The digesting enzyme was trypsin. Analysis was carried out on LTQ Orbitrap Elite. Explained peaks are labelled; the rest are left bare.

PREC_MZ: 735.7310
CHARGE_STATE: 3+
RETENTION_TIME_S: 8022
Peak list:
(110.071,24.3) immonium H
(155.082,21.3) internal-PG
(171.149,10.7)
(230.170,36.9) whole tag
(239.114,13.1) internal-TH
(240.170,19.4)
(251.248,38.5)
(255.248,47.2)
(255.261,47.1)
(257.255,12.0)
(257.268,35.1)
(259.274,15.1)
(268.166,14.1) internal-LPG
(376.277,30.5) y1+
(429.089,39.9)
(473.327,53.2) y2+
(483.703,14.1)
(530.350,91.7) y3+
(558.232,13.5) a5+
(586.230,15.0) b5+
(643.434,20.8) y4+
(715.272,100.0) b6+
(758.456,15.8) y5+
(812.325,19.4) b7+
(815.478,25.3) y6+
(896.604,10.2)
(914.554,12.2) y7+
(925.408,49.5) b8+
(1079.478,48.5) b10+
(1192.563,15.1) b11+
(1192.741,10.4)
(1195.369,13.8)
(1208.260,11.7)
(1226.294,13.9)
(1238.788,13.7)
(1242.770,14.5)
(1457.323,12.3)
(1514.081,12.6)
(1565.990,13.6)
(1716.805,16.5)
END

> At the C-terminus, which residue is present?
Lysine, written K.

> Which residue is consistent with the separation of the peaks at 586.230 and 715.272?
The gap equals 129.042 and corresponds to glutamate (E), which has a residue mass of 129.043.

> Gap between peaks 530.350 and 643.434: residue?
Taking the difference yields 113.084, in agreement with leucine or isoleucine (L/I), residue mass 113.084.

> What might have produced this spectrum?
DMTTHEPLPGIVVGDIGPK(tmt)
Probability: 0.99
Lower-ranked matches: none found

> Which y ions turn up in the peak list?
y1, y2, y3, y4, y5, y6 and y7.

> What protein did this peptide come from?
Acyl-coenzyme A oxidase (A0A3Q2D1G6), residues 211 to 229 (shared; other genes: 1).

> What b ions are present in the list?
b5, b6, b7, b8, b10 and b11.

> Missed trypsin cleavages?
Zero.